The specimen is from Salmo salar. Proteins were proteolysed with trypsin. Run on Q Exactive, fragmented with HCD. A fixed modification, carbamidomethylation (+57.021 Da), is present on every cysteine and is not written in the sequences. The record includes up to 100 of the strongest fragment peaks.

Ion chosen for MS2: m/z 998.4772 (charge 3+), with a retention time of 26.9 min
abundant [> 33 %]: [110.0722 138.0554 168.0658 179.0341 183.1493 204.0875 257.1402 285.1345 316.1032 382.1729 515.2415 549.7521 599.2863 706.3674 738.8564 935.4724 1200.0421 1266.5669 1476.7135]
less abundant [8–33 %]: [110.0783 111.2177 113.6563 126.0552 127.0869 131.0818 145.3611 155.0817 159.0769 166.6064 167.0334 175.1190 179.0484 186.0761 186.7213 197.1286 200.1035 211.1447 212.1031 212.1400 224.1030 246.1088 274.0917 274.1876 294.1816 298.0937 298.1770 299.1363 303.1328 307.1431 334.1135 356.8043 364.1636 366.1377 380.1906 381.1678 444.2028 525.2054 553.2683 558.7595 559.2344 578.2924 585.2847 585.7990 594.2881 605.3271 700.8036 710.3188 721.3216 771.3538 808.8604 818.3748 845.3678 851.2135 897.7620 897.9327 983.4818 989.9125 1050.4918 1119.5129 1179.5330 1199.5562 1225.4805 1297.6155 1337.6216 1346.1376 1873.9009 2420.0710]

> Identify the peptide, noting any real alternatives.
TGSGPPVGSDQHPNSVPLSEDTQTTTEVR
Estimated probability: 99%

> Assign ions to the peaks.
immonium H: 110.0722
a2: 131.0818
b2: 159.0769
y1: 175.1190
b3: 246.1088
y2: 274.1876
int. PPV: 294.1816
int. PLS: 298.1770
int. PNS: 299.1363
b4: 303.1328
b5-H2O: 382.1729
b7-H2O: 578.2924
y5: 605.3271
b15-H2O²⁺: 700.8036
y6: 706.3674
y13²⁺: 738.8564
y8: 935.4724
y9: 1050.4918
y10: 1179.5330
y22²⁺: 1199.5562
y11: 1266.5669
y24²⁺: 1297.6155
y25-NH3²⁺: 1337.6216
y25²⁺: 1346.1376
y13: 1476.7135
y17: 1873.9009

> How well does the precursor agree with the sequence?
Compared with the calculated m/z (998.4743), the error amounts to +2.9 ppm.

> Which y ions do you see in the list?
y1, y2, y5, y6, y8, y9, y10, y11, y13, y17, y22, y24 and y25.

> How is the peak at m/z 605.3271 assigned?
m/z 605.3271 = y5; the last 5 residues (TTEVR), charge 1+.

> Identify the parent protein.
Latexin (LXN, B5X2I6), residues 25 to 53.